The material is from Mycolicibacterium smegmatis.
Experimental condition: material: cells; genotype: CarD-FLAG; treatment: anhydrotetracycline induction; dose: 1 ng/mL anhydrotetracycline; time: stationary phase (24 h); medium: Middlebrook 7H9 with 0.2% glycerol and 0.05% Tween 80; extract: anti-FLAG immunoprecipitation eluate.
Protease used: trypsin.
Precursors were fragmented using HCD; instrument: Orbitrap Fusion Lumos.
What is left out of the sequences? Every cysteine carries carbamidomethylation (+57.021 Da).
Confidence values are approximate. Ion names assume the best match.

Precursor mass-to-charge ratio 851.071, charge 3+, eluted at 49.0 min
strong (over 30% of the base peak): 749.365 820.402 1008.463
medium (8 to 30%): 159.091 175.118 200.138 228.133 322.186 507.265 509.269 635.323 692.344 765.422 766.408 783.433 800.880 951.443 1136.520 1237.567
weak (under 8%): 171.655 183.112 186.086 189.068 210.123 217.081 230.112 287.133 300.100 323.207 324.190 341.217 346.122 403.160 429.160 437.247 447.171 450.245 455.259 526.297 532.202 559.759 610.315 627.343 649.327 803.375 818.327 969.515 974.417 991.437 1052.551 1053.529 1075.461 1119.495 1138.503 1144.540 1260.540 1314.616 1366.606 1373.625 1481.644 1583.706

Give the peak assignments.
[(159.091, "imm. W"), (175.118, "y1"), (186.086, "int. NA"), (189.068, "int. GM"), (200.138, "a2"), (210.123, "b2-H2O"), (217.081, "int. TD"), (228.133, "b2"), (230.112, "int. TQ"), (287.133, "int. NAT"), (322.186, "y2"), (323.207, "b3-H2O"), (324.190, "b3-NH3"), (341.217, "b3"), (346.122, "int. TDE"), (403.160, "int. WTD"), (437.247, "b4-H2O"), (447.171, "int. TDET"), (450.245, "y3"), (455.259, "b4"), (507.265, "y4"), (509.269, "b5-NH3"), (526.297, "b5"), (532.202, "int. WTDE"), (610.315, "b6-NH3"), (627.343, "b6"), (635.323, "y5"), (692.344, "y6"), (749.365, "y7"), (765.422, "b8-H2O"), (766.408, "b8-NH3"), (783.433, "b8"), (803.375, "y8-NH3"), (820.402, "y8"), (951.443, "y9"), (969.515, "b9"), (991.437, "y10-NH3"), (1008.463, "y10"), (1052.551, "b10-H2O"), (1053.529, "b10-NH3"), (1119.495, "y11-NH3"), (1136.520, "y11"), (1237.567, "y12"), (1314.616, "b12"), (1366.606, "y13"), (1481.644, "y14")]

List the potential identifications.
1. QVINATGVWTDETQGMAGGQGQFR 0.99